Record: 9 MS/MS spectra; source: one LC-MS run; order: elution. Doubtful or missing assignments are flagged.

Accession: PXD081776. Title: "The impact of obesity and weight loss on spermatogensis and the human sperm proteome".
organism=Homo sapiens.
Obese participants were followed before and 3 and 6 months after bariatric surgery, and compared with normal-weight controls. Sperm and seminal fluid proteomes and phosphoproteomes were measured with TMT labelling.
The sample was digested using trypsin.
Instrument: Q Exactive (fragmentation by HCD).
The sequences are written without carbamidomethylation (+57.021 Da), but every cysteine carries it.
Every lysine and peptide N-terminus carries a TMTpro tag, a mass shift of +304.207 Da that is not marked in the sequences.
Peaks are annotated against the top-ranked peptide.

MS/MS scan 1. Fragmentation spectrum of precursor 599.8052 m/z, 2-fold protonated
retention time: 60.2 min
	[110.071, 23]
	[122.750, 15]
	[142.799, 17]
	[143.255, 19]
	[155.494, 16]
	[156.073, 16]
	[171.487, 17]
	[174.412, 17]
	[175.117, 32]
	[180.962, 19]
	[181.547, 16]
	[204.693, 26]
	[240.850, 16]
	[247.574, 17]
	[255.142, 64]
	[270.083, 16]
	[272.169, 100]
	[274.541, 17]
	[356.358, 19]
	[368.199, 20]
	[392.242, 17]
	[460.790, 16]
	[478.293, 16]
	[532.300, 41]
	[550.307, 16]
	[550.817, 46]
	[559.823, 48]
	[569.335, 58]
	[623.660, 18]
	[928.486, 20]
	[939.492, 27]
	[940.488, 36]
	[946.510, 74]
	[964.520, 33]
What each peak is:
272.169	y(2)
255.142	y(2)-NH3
569.335	y(5)
550.817	precursor-H3PO4^2+
532.300	b(3)-H3PO4
175.117	y(1)
392.242	b(1)
Peptide matches: {"SAS[+79.9663]PTVPR": "very high, 98%"}
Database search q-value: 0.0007

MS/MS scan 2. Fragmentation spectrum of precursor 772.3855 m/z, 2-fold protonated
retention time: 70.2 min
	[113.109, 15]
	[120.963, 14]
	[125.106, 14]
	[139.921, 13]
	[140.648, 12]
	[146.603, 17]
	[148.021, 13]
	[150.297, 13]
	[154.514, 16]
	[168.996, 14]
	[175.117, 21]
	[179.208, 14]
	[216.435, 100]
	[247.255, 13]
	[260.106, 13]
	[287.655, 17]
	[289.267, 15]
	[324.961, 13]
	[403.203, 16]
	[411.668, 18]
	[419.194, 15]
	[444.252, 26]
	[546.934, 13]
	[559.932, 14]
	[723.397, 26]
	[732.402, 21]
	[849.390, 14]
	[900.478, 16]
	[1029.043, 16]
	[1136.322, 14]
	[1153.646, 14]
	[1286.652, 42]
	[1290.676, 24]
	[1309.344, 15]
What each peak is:
444.252	y(4)
723.397	precursor-H3PO4^2+
175.117	y(1)
900.478	y(9)
Peptide matches: {"TAS[+79.9663]SAAINPATR": "low, 55%", "T[+79.9663]ASSAAINPATR": "very low, 25%", "TASS[+79.9663]AAINPATR": "very low, 10%"}
The doubt is over which residue is modified.

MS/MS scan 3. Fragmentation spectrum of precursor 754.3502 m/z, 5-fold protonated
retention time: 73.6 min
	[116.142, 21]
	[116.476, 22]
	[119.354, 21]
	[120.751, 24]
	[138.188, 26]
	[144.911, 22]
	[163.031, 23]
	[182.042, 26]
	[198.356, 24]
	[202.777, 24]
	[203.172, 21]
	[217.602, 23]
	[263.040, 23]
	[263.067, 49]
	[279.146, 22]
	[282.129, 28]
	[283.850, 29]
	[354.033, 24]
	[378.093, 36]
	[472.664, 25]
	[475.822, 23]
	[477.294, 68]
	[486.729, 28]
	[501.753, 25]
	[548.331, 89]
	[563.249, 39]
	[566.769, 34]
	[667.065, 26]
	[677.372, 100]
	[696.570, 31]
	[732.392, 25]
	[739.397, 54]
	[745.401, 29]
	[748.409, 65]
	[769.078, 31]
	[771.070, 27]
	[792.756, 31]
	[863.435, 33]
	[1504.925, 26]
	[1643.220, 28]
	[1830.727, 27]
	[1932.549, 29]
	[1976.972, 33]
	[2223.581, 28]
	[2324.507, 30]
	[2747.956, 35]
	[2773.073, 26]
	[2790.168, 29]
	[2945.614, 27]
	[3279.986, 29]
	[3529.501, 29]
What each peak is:
677.372	b(4)
548.331	b(3)
477.294	b(2)
748.409	b(5)
378.093	internal DM[+15.9949]D
863.435	b(6)
Peptide matches: {"TAAEADM[+15.9949]DAAAGPPVSTRQSKS[+79.9663]SLS[+79.9663]GQHGR": "very low, 5%", "TAAEADM[+15.9949]DAAAGPPVSTRQS[+79.9663]KSSLS[+79.9663]GQHGR": "very low, 5%", "TAAEADM[+15.9949]DAAAGPPVS[+79.9663]TRQSKSSLS[+79.9663]GQHGR": "very low, 5%", "TAAEADM[+15.9949]DAAAGPPVSTRQSKSS[+79.9663]LS[+79.9663]GQHGR": "very low, 5%", "other": "moderate, 80%"}
The doubt is over which residue is modified.

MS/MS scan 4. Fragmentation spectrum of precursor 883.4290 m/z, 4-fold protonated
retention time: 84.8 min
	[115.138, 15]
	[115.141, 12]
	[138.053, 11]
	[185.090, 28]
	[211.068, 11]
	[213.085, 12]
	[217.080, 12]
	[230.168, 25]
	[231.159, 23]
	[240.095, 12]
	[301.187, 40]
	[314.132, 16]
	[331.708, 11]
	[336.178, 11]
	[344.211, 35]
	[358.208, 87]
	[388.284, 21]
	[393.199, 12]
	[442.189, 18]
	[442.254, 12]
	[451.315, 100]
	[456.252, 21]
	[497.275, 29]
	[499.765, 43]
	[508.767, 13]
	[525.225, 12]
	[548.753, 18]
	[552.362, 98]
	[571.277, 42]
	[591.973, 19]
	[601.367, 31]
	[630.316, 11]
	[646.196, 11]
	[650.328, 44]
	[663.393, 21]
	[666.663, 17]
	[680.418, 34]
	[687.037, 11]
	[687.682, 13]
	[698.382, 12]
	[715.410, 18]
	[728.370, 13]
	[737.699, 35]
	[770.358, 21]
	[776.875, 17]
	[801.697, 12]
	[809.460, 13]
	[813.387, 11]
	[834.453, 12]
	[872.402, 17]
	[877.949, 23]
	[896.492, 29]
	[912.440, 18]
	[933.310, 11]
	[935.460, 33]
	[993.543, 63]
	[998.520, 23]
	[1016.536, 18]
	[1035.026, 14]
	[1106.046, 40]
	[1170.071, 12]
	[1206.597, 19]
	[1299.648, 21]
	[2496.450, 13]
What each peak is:
451.315	y(1)
552.362	y(2)
358.208	b(4)-H3PO4^2+
993.543	y(6)
650.328	b(10)-H3PO4^2+
499.765	b(7)-H3PO4^2+
301.187	b(3)-H3PO4^2+
1106.046	b(18)-H3PO4^2+
680.418	y(3)
935.460	b(15)-H3PO4^2+
601.367	b(3)-H3PO4
497.275	y(6)^2+
896.492	y(5)
185.090	internal PS
231.159	b(1)^2+
998.520	b(7)-H3PO4
877.949	b(14)-H3PO4^2+
1299.648	b(10)-H3PO4
456.252	internal DLRA
770.358	b(18)^3+
663.393	y(3)-NH3
715.410	b(4)-H3PO4
548.753	b(7)^2+
442.189	internal PSEQ
314.132	internal PSE
809.460	y(4)
1170.071	b(19)-H3PO4^2+
217.080	internal SE
442.254	b(6)-H3PO4^2+
331.708	y(3)-H2O^2+
813.387	b(4)
Peptide matches: {"RAS[+79.9663]NPADVSDLRADDQVNQTPSEQTK": "very high, 99%"}

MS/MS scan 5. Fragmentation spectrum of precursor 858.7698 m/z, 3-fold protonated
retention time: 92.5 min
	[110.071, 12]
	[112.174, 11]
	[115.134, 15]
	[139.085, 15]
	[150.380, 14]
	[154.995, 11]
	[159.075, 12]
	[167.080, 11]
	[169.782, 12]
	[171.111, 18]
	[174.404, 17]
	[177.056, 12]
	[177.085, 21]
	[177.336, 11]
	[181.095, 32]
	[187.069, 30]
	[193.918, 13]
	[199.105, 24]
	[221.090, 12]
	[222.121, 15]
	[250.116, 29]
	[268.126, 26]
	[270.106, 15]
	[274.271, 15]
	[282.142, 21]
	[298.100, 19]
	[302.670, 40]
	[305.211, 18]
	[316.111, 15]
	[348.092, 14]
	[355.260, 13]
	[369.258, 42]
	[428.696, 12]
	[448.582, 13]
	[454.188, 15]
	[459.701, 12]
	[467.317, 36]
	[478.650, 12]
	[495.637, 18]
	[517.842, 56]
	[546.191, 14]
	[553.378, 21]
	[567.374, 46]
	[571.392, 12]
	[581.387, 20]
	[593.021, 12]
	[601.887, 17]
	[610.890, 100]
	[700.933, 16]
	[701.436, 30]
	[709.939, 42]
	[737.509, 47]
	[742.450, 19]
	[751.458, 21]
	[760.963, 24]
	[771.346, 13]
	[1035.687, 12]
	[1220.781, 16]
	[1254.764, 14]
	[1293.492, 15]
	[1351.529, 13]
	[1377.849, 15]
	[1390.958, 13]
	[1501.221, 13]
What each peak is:
610.890	b(6)^2+
517.842	b(4)^2+
737.509	b(1)
567.374	b(5)^2+
709.939	b(8)^2+
369.258	b(1)^2+
467.317	b(3)^2+
751.458	b(9)-H3PO4^2+
177.085	y(2)
298.100	internal EGE-H2O
305.211	intact tag
601.887	b(6)-H2O^2+
700.933	b(8)-H2O^2+
1220.781	b(6)
316.111	internal EGE
159.075	y(2)-H2O
Peptide matches: {"KPVTVSPTT[+79.9663]PTSPTEGEAS": "low, 60%", "KPVTVSPTTPTS[+79.9663]PTEGEAS": "very low, 15%", "KPVTVSPT[+79.9663]TPTSPTEGEAS": "very low, 10%", "other": "very low, 15%"}
The doubt is over which residue is modified.

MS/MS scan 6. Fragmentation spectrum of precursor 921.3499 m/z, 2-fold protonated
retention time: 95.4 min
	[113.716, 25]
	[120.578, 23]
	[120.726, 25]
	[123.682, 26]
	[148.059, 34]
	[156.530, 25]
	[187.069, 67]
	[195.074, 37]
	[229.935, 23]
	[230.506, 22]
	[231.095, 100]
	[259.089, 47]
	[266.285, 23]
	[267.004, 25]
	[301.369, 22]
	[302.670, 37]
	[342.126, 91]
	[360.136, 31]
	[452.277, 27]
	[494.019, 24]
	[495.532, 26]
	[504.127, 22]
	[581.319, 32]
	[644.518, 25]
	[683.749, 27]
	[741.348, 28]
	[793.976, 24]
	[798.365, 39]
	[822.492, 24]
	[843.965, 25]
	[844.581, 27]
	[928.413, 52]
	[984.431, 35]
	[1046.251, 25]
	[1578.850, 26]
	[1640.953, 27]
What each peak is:
231.095	y(2)-H3PO4
798.365	b(4)
984.431	b(6)
148.059	y(1)
581.319	b(2)
360.136	y(3)-H3PO4
741.348	b(3)
452.277	b(1)
Peptide matches: {"FECGEGEEAAET[+79.9663]E": "very high, 99%"}
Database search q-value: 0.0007

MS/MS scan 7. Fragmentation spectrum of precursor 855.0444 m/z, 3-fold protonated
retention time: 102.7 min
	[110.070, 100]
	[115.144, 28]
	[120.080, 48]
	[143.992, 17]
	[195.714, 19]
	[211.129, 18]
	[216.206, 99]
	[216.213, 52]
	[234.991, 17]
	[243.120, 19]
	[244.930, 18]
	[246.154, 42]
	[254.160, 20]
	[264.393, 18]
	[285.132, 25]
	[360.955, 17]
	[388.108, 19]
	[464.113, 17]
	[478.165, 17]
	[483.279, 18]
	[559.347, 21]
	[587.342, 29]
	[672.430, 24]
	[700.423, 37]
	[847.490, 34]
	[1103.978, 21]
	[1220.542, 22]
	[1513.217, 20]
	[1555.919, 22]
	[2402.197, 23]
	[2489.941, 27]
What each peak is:
110.070	imm. H
120.080	imm. F
246.154	y(2)
700.423	b(4)
847.490	b(5)
587.342	b(3)
559.347	a(3)
Peptide matches: {"GPQLFHM[+15.9949]DPS[+79.9663]GTFVQCDAR": "very low, 35%", "GPQLFHM[+15.9949]DPSGT[+79.9663]FVQCDAR": "very low, 25%", "other": "low, 40%"}
The doubt is over which residue is modified.

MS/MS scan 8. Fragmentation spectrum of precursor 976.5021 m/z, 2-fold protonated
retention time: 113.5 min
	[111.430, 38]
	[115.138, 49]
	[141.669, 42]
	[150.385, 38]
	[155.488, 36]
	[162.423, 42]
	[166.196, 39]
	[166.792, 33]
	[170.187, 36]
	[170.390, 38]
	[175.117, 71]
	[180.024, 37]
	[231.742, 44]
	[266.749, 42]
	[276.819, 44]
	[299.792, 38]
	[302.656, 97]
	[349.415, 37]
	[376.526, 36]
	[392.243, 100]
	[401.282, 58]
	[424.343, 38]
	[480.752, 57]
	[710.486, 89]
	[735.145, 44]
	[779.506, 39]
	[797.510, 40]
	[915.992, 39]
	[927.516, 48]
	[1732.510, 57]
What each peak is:
392.243	b(1)
710.486	y(6)
175.117	y(1)
401.282	y(3)
927.516	precursor-H3PO4^2+
779.506	y(7)-H3PO4
Peptide matches: {"SPAQGQSDS[+79.9663]PIVLLR": "moderate, 80%", "SPAQGQS[+79.9663]DSPIVLLR": "very low, 10%"}
The doubt is over which residue is modified.

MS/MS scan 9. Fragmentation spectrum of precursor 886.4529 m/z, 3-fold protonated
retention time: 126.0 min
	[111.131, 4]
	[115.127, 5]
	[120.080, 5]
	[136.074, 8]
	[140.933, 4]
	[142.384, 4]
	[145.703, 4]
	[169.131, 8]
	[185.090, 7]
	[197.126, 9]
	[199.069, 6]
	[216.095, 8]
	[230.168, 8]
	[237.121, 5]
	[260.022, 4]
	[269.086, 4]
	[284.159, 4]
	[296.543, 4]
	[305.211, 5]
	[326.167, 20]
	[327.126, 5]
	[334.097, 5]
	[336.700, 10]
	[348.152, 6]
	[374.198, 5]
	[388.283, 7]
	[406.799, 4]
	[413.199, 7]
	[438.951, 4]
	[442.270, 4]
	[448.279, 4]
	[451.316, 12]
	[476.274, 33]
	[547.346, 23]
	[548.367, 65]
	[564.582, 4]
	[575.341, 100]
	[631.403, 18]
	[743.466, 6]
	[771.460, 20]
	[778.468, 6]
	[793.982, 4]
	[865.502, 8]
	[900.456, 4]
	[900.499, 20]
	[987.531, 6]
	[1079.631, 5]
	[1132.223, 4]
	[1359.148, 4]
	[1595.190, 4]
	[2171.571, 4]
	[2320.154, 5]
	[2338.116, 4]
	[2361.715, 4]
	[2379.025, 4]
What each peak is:
575.341	b(3)
548.367	y(2)
476.274	b(2)
547.346	a(3)
326.167	internal PVE
900.499	b(6)
771.460	b(5)
631.403	y(3)-H3PO4
451.316	y(1)
197.126	internal VP
216.095	internal SQ
865.502	y(5)-H3PO4
169.131	internal VP-CO
136.074	imm. Y
413.199	internal PVES
778.468	y(4)-H3PO4
987.531	b(7)
743.466	a(5)
120.080	imm. F
305.211	intact tag
1079.631	y(7)-H3PO4
448.279	a(2)
Peptide matches: {"GNVPVESQTTYTISFT[+79.9663]PK": "very high, 98%"}